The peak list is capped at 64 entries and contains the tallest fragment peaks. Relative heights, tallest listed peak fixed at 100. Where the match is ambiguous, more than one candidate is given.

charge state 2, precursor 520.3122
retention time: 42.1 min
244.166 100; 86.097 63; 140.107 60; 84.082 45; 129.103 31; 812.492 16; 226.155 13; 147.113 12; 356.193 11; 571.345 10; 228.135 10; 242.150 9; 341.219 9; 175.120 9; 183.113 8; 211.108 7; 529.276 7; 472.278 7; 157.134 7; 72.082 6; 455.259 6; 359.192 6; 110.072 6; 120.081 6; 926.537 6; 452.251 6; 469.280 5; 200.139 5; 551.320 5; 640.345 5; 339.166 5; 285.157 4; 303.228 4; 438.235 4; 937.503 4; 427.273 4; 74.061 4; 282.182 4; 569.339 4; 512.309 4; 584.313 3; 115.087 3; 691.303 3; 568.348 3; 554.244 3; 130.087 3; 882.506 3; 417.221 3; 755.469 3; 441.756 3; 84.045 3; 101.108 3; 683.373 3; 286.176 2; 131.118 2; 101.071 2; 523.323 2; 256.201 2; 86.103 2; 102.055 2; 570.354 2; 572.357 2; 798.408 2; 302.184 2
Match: LNGK[+56.0262]VIDPK
ID confidence: fairly high, 90%
PTMs: propionylation on K4 | Calculated mass: 1038.6073 Da | Intensity explained: 68% | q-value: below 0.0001 | Organism: Homo sapiens | Observed mass: 1038.610 Da | Order not shown by the fragments: none
Identified fragments:
72.082	V immonium
84.082	K-NH3 immonium
86.097	L/I immonium
101.108	K immonium
129.103	y1-H2O
130.087	y1-NH3
147.113	y1
200.139	a2
211.108	b2-NH3
226.155	y2-H2O
228.135	b2
242.150	int GK[+56.0262]
244.166	y2
285.157	b3
286.176	y5++
341.219	b6++
356.193	int NGK[+56.0262]
359.192	y3
452.251	b4-NH3
455.259	y8-NH3++
469.280	b4
472.278	y4
512.309	int K[+56.0262]VID
551.320	b5-NH3
568.348	b5
571.345	y5
755.469	y6
812.492	y7
926.537	y8

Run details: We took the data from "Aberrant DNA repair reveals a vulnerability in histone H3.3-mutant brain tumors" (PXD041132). This sample is of Homo sapiens origin. Sample conditions: strain: U2OS; material: cells (histone gel bands from total extract). Enzyme used for proteolysis: trypsin. How were the spectra acquired? On Q Exactive HF, using HCD.